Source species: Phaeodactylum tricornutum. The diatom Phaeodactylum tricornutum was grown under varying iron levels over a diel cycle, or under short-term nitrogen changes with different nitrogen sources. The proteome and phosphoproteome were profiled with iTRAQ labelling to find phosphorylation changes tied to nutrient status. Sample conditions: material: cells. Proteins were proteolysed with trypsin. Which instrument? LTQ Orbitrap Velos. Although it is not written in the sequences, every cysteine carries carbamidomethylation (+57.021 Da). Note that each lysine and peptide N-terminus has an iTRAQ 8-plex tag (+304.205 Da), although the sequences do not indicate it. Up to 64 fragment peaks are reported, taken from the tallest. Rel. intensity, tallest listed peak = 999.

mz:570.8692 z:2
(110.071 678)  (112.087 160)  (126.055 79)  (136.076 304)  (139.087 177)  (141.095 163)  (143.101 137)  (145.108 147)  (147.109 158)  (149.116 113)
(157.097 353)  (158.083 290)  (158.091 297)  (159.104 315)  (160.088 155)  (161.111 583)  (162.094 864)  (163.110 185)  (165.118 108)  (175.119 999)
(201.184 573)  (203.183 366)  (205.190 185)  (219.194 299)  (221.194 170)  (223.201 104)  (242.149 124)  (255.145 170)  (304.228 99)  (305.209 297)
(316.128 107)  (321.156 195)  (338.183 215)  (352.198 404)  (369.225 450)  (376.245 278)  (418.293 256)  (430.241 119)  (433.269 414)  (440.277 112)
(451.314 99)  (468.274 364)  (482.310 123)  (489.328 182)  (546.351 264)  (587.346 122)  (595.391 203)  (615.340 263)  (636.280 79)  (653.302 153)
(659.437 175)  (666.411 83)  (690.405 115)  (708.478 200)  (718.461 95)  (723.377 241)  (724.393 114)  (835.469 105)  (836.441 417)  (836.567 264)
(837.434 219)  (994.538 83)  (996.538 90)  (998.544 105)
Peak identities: y1+ (175.12), y3+ (369.23), y4+ (482.31), y5+ (595.39), y6+ (708.48), b1+ (433.27), b2+ (546.35), b3+ (659.44), y1-NH3+ (158.09), y2-NH3+ (255.15), y3-NH3+ (352.20), immonium R-NH3 (112.09)
Shortlist:
1. QIIIPPR 99%
Calculated monoisotopic mass: 1139.7333 Da | Matched intensity: 25% | Bond coverage: 5 of 6 | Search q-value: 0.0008 | Protein: peptidylprolyl isomerase (PTTT1_LOCUS54734, A0A8J9SH50) | Position in protein: 13-19 | Protein's organism: Phaeodactylum tricornutum